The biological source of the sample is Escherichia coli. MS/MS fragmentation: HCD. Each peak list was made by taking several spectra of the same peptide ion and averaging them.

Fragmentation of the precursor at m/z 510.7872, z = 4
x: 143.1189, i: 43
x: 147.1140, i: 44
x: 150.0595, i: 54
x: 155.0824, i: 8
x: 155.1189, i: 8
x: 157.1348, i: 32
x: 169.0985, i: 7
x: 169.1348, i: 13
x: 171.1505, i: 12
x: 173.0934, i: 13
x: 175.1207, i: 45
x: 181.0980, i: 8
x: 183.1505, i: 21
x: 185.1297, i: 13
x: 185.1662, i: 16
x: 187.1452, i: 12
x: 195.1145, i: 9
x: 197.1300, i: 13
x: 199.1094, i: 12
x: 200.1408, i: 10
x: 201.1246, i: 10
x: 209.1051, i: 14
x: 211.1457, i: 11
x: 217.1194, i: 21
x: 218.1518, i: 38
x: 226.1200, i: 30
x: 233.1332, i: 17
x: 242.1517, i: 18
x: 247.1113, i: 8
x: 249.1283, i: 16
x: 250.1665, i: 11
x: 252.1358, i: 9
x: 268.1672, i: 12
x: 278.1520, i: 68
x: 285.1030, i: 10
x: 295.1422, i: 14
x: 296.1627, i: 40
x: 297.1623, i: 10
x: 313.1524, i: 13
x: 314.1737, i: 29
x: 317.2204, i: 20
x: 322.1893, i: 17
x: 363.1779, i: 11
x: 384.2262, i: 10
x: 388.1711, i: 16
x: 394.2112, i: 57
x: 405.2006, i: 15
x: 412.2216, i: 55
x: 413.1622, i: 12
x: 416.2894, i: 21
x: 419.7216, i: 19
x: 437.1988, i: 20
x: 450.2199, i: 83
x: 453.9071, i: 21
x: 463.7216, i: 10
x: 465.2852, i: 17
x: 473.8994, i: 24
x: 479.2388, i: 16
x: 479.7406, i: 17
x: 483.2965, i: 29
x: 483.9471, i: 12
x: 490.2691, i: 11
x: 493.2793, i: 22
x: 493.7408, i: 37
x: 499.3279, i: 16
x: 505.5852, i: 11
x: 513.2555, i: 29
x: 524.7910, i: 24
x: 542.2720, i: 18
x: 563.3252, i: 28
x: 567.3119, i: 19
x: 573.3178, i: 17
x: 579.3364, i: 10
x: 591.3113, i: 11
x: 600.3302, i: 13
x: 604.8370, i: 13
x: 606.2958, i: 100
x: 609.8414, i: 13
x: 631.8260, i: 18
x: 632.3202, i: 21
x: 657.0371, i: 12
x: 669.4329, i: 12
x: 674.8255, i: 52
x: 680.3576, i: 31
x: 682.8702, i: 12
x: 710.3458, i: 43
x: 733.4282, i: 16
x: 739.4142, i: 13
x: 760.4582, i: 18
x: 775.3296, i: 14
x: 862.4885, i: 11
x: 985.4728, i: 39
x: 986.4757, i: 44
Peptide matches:
* AGIVHRLDKDTTGLM[+15.9949]VVAK, probability 99%
PTMs: oxidation on M15 | Molecular formula: C88H154N26O27S | Share of listed intensity explained: 16% | Order not shown by the fragments: G2-I3, H5-D8, K9-T12
Peaks accounted for:
y1	147.1140
y2-H2O	200.1408
y2-NH3	201.1246
y2	218.1518
b3	242.1517
y3	317.2204
y4	416.2894
b14+++	493.2793
y5-CH4SO	499.3279
y5	563.3252
y15+++	567.3119
y16+++	600.3302
y18+++	657.0371
y7-CH4SO	669.4329
b13++	682.8702
y7	733.4282
b14++	739.4142
b8	862.4885